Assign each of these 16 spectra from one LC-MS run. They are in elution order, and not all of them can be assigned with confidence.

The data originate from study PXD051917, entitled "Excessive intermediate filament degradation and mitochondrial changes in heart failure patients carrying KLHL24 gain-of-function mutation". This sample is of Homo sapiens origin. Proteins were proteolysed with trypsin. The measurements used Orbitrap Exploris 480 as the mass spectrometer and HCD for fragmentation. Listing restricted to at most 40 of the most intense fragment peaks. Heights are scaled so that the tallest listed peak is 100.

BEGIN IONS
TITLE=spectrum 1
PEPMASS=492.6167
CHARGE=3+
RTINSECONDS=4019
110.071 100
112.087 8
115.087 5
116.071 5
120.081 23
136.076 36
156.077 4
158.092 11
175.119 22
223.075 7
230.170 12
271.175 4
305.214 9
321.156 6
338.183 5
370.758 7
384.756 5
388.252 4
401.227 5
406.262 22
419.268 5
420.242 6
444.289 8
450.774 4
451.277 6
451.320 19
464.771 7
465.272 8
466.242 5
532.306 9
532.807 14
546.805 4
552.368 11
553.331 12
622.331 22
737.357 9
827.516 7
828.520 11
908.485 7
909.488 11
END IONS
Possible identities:
  (+304.21)-TFQDGATK(+304.21) | 98%
Mass error: +0.4 ppm; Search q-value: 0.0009; Observed mass: 1474.828 Da; Order not fixed by the main ion series: Q3-A6
Peaks accounted for: 120.081 -> F immonium, 406.262 -> b1, 451.320 -> y1, 553.331 -> b2, 552.368 -> y2, 305.214 -> whole tag

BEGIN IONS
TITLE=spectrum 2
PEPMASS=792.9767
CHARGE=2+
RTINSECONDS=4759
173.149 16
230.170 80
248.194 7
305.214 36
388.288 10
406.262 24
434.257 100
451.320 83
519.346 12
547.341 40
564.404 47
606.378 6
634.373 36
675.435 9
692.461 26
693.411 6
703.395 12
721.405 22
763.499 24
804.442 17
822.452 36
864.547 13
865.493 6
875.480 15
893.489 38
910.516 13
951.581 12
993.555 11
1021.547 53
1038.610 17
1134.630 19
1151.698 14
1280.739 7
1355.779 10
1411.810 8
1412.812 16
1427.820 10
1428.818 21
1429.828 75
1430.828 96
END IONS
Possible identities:
  (+304.21)-ELSSTAQLK(+304.21) | 99%
Mass error: +0.6 ppm; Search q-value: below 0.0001; Observed mass: 1583.939 Da; Order not fixed by the main ion series: none
Peaks accounted for: 434.257 -> b1, 451.320 -> y1, 1021.547 -> b7, 564.404 -> y2, 547.341 -> b2, 893.489 -> b6, 305.214 -> whole tag, 634.373 -> b3, 822.452 -> b5, 692.461 -> y3, 406.262 -> a1, 763.499 -> y4, 721.405 -> b4, 1134.630 -> b8, 804.442 -> b5-H2O, 1038.610 -> y7, 875.480 -> b6-H2O, 1151.698 -> y8, 864.547 -> y5, 951.581 -> y6, 703.395 -> b4-H2O, 519.346 -> a2, 993.555 -> a7, 675.435 -> y3-NH3, 865.493 -> a6, 606.378 -> a3, 693.411 -> a4

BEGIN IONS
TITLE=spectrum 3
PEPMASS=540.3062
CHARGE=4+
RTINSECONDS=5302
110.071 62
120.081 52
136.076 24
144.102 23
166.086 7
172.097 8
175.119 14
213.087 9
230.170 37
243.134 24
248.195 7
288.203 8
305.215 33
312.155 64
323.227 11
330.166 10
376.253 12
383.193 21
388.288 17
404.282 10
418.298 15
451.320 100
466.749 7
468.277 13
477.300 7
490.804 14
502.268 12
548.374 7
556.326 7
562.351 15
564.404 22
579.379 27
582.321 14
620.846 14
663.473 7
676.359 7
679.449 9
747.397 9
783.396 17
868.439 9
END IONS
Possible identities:
  (+304.21)-AEGGGATTSTQVMVIK(+304.21) | 90%
Mass error: -0.2 ppm; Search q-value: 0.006; Observed mass: 2157.196 Da; Order not fixed by the main ion series: E2-G5, T7-M13
Peaks accounted for: 451.320 -> y1, 305.215 -> whole tag, 564.404 -> y2, 376.253 -> b1, 747.397 -> b6, 676.359 -> b5, 663.473 -> y3, 477.300 -> a2

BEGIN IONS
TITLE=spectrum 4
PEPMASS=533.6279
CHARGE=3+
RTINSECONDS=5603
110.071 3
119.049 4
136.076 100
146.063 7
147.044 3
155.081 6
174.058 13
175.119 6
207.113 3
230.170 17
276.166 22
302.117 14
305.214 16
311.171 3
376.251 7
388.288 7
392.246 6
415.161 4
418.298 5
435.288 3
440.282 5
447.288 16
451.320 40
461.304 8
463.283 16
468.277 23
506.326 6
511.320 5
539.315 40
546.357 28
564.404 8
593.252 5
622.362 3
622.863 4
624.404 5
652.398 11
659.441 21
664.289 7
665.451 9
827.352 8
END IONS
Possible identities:
  (+304.21)-AAVLIYASDDTR | 99%
Mass error: -1.1 ppm; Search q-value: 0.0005; Observed mass: 1597.862 Da; Order not fixed by the main ion series: S8-D10
Peaks accounted for: 136.076 -> Y immonium, 546.357 -> b3, 276.166 -> y2, 659.441 -> b4, 447.288 -> b2, 305.214 -> whole tag, 827.352 -> y7, 664.289 -> y6, 376.251 -> b1, 175.119 -> y1, 593.252 -> y5

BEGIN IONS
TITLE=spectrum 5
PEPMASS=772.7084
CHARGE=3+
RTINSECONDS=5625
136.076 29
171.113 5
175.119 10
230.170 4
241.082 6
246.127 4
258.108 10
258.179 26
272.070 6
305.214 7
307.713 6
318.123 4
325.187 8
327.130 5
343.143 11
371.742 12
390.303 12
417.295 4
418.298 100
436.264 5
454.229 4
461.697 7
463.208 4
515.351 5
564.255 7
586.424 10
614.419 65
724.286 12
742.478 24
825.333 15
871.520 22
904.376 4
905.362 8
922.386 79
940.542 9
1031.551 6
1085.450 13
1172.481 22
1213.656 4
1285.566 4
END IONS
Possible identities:
  (+304.21)-LPVQEC(+57.02)LSYPTC(+57.02)TQC(+57.02)R | 99%
Mass error: +0.0 ppm; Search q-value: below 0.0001; Observed mass: 2315.103 Da; Order not fixed by the main ion series: Q14-C15
Peaks accounted for: 418.298 -> b1, 922.386 -> y7, 614.419 -> b3, 136.076 -> Y immonium, 742.478 -> b4, 871.520 -> b5, 1172.481 -> y9, 825.333 -> y6, 1085.450 -> y8, 724.286 -> y5, 390.303 -> a1, 586.424 -> a3, 258.108 -> internal QE, 175.119 -> y1, 905.362 -> y7-NH3, 325.187 -> internal PVQ, 305.214 -> whole tag, 564.255 -> y4, 461.697 -> y7(2+), 1031.551 -> b6, 515.351 -> b2, 904.376 -> y7-H2O, 1213.656 -> b8-H2O, 1285.566 -> y10, 463.208 -> y3, 318.123 -> y2-NH3, 454.229 -> internal PVQE

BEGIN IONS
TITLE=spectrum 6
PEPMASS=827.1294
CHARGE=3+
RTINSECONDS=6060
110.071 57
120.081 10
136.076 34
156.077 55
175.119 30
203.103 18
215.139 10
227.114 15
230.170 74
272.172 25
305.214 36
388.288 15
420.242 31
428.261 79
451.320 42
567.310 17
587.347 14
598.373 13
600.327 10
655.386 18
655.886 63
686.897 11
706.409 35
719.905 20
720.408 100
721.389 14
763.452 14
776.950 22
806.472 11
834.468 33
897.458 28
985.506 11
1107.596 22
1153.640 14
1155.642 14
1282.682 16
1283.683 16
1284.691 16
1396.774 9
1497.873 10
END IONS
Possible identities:
  (+304.21)-RQLAALGQTEPLPAEAPWAR | 60%
Observed mass: 2478.366 Da
Peaks accounted for: 305.214 -> whole tag, 175.119 -> y1, 897.458 -> y8, 1107.596 -> y10, 686.897 -> b10(2+), 600.327 -> y5

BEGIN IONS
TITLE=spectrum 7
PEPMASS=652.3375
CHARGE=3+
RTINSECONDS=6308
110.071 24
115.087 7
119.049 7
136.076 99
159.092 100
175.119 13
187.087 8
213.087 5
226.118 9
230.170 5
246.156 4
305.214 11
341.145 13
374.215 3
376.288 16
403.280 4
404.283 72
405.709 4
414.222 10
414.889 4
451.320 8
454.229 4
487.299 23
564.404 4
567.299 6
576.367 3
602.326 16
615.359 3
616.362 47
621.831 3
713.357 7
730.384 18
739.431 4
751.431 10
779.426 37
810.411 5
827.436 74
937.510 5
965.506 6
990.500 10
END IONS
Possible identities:
  (+304.21)-VPDYWYPQDLQAR | 99%
Mass error: -0.1 ppm; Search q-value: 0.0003; Observed mass: 1953.991 Da; Order not fixed by the main ion series: P2-D3
Peaks accounted for: 159.092 -> W immonium, 136.076 -> Y immonium, 827.436 -> y7, 404.283 -> b1, 616.362 -> b3, 779.426 -> b4, 487.299 -> y4, 730.384 -> y6, 602.326 -> y5, 376.288 -> a1, 341.145 -> internal PQD, 175.119 -> y1, 305.214 -> whole tag, 414.222 -> y7(2+), 751.431 -> a4, 990.500 -> y8, 226.118 -> internal PQ, 713.357 -> y6-NH3, 965.506 -> b5, 810.411 -> y7-NH3, 937.510 -> a5, 213.087 -> internal PD, 454.229 -> internal PQDL, 246.156 -> y2, 405.709 -> y7-NH3(2+), 374.215 -> y3

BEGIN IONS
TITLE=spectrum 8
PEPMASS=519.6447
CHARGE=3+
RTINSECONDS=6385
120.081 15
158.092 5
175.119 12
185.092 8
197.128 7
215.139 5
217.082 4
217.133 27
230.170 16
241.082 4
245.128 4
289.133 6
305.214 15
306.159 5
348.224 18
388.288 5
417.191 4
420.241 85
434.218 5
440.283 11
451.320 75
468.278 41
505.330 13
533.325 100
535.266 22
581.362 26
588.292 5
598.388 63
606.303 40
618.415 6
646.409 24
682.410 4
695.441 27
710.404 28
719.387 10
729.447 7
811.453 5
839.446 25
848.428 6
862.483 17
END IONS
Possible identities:
  (+304.21)-DIITDPFK(+304.21) | 99%
Mass error: +1.0 ppm; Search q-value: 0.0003; Observed mass: 1555.912 Da; Order not fixed by the main ion series: T4-D5
Peaks accounted for: 533.325 -> b2, 420.241 -> b1, 451.320 -> y1, 598.388 -> y2, 695.441 -> y3, 217.133 -> internal PF-CO, 581.362 -> y2-NH3, 646.409 -> b3, 348.224 -> y3(2+), 862.483 -> b5, 120.081 -> F immonium, 305.214 -> whole tag, 505.330 -> a2, 729.447 -> b4-H2O, 197.128 -> internal IT-H2O, 618.415 -> a3, 215.139 -> internal IT, 245.128 -> internal PF, 217.082 -> internal TD
Probably co-isolated: (+304.21)-YLEEIATQMR/3 at m/z 519.95, with 175.119 -> y1, 306.159 -> y2, 434.218 -> y3, 535.266 -> y4, 606.303 -> y5, 710.404 -> b3, 719.387 -> y6, 839.446 -> b4, 848.428 -> y7

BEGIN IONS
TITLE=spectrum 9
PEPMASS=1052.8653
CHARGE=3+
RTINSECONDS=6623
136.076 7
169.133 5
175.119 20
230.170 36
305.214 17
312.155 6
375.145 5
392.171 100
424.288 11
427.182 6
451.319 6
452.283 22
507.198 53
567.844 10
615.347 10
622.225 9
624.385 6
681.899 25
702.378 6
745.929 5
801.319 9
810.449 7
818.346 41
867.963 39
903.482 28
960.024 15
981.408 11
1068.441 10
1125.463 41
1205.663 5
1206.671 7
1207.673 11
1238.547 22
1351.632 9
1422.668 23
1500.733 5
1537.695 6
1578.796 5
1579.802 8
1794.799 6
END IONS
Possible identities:
  (+304.21)-FYSK(+304.21)LDQEDALLGSYPVDDGC(+57.02)R | 99%
Mass error: +0.3 ppm; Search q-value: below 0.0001; Observed mass: 3155.574 Da; Order not fixed by the main ion series: P16-V17, G20-C21
Peaks accounted for: 392.171 -> y3, 507.198 -> y4, 1125.463 -> y10, 818.346 -> y7, 867.963 -> b9(2+), 903.482 -> b10(2+), 681.899 -> b6(2+), 1422.668 -> y13, 452.283 -> b1, 1238.547 -> y11, 175.119 -> y1, 305.214 -> whole tag, 960.024 -> b11(2+), 981.408 -> y8, 424.288 -> a1, 1068.441 -> y9, 615.347 -> b2, 567.844 -> b4(2+), 622.225 -> y5, 801.319 -> y7-NH3, 1351.632 -> y12, 136.076 -> Y immonium, 810.449 -> b8(2+), 427.182 -> internal PVDD, 624.385 -> b5(2+), 312.155 -> internal PVD, 702.378 -> b3, 1537.695 -> y14, 1794.799 -> y16, 745.929 -> b7(2+), 1578.796 -> precursor(2+), 375.145 -> y3-NH3

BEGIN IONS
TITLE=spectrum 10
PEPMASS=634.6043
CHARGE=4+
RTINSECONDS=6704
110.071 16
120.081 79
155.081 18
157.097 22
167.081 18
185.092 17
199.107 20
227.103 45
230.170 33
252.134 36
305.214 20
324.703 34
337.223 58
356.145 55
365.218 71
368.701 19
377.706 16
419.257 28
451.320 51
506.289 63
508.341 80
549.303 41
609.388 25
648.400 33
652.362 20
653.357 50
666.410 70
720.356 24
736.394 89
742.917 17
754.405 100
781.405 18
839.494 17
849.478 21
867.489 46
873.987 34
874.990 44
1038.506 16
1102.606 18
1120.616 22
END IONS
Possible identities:
  (+304.21)-NSFTIPSPPGIPEEVGTGK(+304.21) | 99%
Mass error: +0.1 ppm; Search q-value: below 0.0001; Observed mass: 2534.388 Da; Order not fixed by the main ion series: P6-S7, P8-I11, P12-V15
Peaks accounted for: 754.405 -> b4, 736.394 -> b4-H2O, 508.341 -> y2, 120.081 -> F immonium, 365.218 -> internal PPGI, 666.410 -> y4, 506.289 -> b2, 356.145 -> internal PEE, 451.320 -> y1, 653.357 -> b3, 867.489 -> b5, 227.103 -> internal PE, 549.303 -> internal PSPPGI, 252.134 -> internal PPG, 324.703 -> y4-H2O(2+), 648.400 -> y4-H2O, 419.257 -> b1, 609.388 -> y3, 157.097 -> internal VG, 1120.616 -> y8, 849.478 -> b5-H2O, 305.214 -> whole tag, 199.107 -> internal PE-CO, 1102.606 -> y8-H2O, 155.081 -> internal PG, 167.081 -> internal PS-H2O, 185.092 -> internal PS, 742.917 -> y12(2+), 839.494 -> a5

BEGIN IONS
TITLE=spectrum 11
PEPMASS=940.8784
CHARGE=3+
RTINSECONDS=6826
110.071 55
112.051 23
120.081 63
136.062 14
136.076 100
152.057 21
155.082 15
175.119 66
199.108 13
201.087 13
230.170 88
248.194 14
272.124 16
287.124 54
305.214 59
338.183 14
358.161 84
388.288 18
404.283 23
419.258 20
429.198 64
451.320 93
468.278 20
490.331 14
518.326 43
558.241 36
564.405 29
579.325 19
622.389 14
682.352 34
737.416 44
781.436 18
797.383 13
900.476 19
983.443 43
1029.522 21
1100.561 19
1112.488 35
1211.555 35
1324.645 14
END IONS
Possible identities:
  (+304.21)-YLSLEQK(+304.21)TEELEGQIK(+304.21) | 60%
Observed mass: 2819.613 Da
Peaks accounted for: 136.076 -> Y immonium, 451.320 -> y1, 305.214 -> whole tag, 564.405 -> y2, 468.278 -> b1

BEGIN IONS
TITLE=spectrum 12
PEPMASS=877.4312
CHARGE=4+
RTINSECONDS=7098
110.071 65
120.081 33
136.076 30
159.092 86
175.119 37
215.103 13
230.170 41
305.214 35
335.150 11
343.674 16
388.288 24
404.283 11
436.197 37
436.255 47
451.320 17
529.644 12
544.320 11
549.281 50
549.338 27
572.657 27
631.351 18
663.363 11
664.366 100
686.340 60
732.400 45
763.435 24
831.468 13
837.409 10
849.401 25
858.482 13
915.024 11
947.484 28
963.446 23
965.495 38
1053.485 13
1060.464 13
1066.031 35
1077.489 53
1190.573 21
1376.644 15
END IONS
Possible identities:
  (+304.21)-MIDVDSLTDK(+304.21)EC(+57.02)DWLNNYHLTC(+57.02)R | 99%
Mass error: +0.9 ppm; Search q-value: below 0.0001; Observed mass: 3505.696 Da; Order not fixed by the main ion series: D5-S6, L7-D13
Peaks accounted for: 664.366 -> b3, 159.092 -> W immonium, 110.071 -> H immonium, 686.340 -> y5, 1077.489 -> y8, 549.281 -> y4, 436.255 -> b1, 965.495 -> b6, 175.119 -> y1, 436.197 -> y3, 305.214 -> whole tag, 1066.031 -> b13(2+), 136.076 -> Y immonium, 947.484 -> b6-H2O, 549.338 -> b2, 849.401 -> y6, 763.435 -> b4, 963.446 -> y7, 1190.573 -> y9, 343.674 -> y5(2+), 1376.644 -> y10, 215.103 -> internal DV, 1060.464 -> y8-NH3, 335.150 -> y2, 837.409 -> internal DK(+304.21)EC(+57.02)

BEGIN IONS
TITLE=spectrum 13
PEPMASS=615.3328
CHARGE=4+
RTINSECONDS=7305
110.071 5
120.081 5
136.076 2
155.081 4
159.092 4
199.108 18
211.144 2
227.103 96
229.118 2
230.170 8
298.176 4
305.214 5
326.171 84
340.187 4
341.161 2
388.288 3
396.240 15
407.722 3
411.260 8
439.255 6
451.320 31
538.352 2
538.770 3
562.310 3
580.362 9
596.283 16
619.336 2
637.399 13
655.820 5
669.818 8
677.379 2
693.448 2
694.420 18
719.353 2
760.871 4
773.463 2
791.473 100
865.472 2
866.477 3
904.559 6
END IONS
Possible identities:
  (+304.21)-EVGSHFDDFVTNLIEK(+304.21) | 99%
Mass error: -0.6 ppm; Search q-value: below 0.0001; Observed mass: 2457.302 Da; Order not fixed by the main ion series: E1-S4, F6-D7, T11-L13
Peaks accounted for: 451.320 -> y1, 596.283 -> b8(2+), 580.362 -> y2, 669.818 -> b9(2+), 110.071 -> H immonium, 305.214 -> whole tag, 120.081 -> F immonium, 760.871 -> b11-H2O(2+), 538.770 -> b7(2+), 407.722 -> b5(2+), 719.353 -> b10(2+), 693.448 -> y3, 677.379 -> b4

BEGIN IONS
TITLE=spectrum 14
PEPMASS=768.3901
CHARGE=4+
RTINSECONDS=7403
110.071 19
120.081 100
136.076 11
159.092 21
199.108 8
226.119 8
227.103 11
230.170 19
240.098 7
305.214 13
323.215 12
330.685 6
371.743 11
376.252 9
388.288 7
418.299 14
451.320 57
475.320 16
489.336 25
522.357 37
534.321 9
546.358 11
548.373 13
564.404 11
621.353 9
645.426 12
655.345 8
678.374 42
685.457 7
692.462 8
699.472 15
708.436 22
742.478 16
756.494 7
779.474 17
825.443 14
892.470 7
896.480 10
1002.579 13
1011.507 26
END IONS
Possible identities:
  (+304.21)-ASASGFADFTSFGNEEQQLAWAK(+304.21) | 99%
Mass error: -0.5 ppm; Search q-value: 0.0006; Observed mass: 3069.531 Da; Order not fixed by the main ion series: S2-A3, F9-L19
Peaks accounted for: 120.081 -> F immonium, 451.320 -> y1, 678.374 -> b5, 522.357 -> y2, 1011.507 -> b8, 708.436 -> y3, 159.092 -> W immonium, 779.474 -> y4, 825.443 -> b6, 305.214 -> whole tag, 896.480 -> b7, 376.252 -> b1, 534.321 -> b3, 621.353 -> b4
Probably co-isolated: (+304.21)-GIPLATGDTSPEPELLPGAPLPPPK(+304.21)/4 at m/z 768.94, with 475.320 -> b2, 548.373 -> y2, 645.426 -> y3, 685.457 -> b4, 742.478 -> y4, 756.494 -> b5

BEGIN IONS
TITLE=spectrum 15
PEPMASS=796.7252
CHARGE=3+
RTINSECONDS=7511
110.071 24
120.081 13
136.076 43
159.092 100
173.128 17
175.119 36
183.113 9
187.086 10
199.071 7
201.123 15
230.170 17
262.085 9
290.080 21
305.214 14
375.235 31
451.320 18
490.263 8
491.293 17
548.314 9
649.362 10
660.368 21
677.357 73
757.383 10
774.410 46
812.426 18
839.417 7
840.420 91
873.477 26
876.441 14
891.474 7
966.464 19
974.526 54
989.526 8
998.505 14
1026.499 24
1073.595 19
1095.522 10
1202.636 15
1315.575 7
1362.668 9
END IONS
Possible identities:
  (+304.21)-WGEYWC(+57.02)EVTVNGLDTVR | 99%
Mass error: -0.1 ppm; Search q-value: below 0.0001; Observed mass: 2387.154 Da; Order not fixed by the main ion series: G12-L13, T15-V16
Peaks accounted for: 159.092 -> W immonium, 840.420 -> b4, 677.357 -> b3, 974.526 -> y9, 774.410 -> y7, 136.076 -> Y immonium, 175.119 -> y1, 375.235 -> y3, 873.477 -> y8, 1026.499 -> b5, 290.080 -> internal C(+57.02)E, 660.368 -> y6, 1073.595 -> y10, 812.426 -> a4, 173.128 -> internal VT-CO, 491.293 -> b1, 1202.636 -> y11, 201.123 -> internal VT, 305.214 -> whole tag, 998.505 -> a5, 757.383 -> y7-NH3, 649.362 -> a3, 183.113 -> internal VT-H2O, 1362.668 -> y12, 262.085 -> internal C(+57.02)E-CO, 548.314 -> b2, 490.263 -> y4, 1315.575 -> b7

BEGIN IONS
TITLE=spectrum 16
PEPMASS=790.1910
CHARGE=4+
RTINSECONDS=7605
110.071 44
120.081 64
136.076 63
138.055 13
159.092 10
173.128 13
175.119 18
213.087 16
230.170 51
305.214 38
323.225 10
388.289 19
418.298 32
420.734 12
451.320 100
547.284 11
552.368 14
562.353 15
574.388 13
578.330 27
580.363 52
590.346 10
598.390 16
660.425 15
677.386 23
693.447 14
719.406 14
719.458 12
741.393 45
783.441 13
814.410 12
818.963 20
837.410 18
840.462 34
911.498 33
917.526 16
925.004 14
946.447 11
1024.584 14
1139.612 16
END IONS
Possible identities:
  (+304.21)-LLEEQLQHEISNK(+304.21)MEEFK(+304.21) | 90%
Mass error: +1.2 ppm; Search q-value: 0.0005; Observed mass: 3156.735 Da; Order not fixed by the main ion series: L2-E3, E4-Q5, L6-E16
Peaks accounted for: 451.320 -> y1, 120.081 -> F immonium, 110.071 -> H immonium, 305.214 -> whole tag, 418.298 -> b1, 598.390 -> y2, 917.526 -> b5, 660.425 -> b3